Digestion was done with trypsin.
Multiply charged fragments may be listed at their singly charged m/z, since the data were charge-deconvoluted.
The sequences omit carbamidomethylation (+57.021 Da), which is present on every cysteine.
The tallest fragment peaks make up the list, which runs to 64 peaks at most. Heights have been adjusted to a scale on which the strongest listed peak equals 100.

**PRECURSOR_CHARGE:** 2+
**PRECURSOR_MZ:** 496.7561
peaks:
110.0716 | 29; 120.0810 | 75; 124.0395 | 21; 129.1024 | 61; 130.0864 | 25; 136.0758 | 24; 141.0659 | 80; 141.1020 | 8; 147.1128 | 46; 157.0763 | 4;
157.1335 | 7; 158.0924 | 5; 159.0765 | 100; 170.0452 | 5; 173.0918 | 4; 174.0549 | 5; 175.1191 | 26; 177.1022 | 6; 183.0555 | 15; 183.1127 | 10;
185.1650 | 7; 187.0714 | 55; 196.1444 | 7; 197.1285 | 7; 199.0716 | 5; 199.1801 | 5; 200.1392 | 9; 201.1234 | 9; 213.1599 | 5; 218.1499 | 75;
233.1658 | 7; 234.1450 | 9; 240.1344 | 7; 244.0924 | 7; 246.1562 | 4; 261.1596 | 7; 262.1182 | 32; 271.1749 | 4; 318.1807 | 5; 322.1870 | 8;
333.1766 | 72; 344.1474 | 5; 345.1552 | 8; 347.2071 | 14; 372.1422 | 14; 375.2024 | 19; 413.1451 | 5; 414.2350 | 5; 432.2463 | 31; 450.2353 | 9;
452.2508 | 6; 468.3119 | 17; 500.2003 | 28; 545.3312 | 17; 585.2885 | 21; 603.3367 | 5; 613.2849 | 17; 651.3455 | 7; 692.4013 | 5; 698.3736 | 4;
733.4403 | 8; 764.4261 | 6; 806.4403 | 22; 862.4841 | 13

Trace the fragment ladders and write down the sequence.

Precursor m/z 496.7561 at 2+ works out to 991.498 Da neutral mass.

Here is the y series, read from the C-terminus and starting from water plus a proton (19.018):
y1 147.1128: +128.0950 = K
y2 218.1499: +71.0371 = A
y3 333.1766: +115.0267 = maybe D
y4 432.2463: +99.0697 = V
y5 545.3312: +113.0849 = L/I
y6 692.4013: +147.0701 = F
y? 806.4403: +114.0390 = maybe N, or G + G
Last y -> MH+ (whole peptide): 186.06 = possibly W, or A + D, or E + G (order not shown)

Reading the b ions from the N-terminus, with a proton (1.007) as the start:
b? 187.0714: +186.0641 = possibly W, or A + D, or E + G (order not shown)
b? 244.0924: +57.0210 = G

The complement of y 692.4013 lies 57.02 from b 244.0924: G

Putting the steps together: (186.0641 Da)GGFLV(115.0267 Da)AK. This is not a full sequence. Leu and Ile weigh the same, so both are written L.

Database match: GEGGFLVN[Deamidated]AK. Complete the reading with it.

GE accounts for the 186.0641 gap (calc. 186.064).
N[Deamidated] accounts for the 115.0267 gap (calc. 115.027).
The peptide's calculated mass is 991.497 Da.

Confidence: high
Peak annotations: 147.1128 y1+, 218.1499 y2+, 333.1766 y3+, 432.2463 y4+, 545.3312 y5+, 692.4013 y6+, 806.4403 y8+, 187.0714 b2+, 244.0924 b3+, 129.1024 y1-H2O+, 130.0864 y1-NH3+, 200.1392 y2-H2O+, 201.1234 y2-NH3+, 414.2350 y4-H2O+, 159.0765 a2+, 185.1650 internal LV-CO, 213.1599 internal LV, 233.1658 internal FL-CO, 261.1596 internal FL, 262.1182 internal GGF, 318.1807 internal GFL, 375.2024 internal GGFL, 120.0810 imm(F)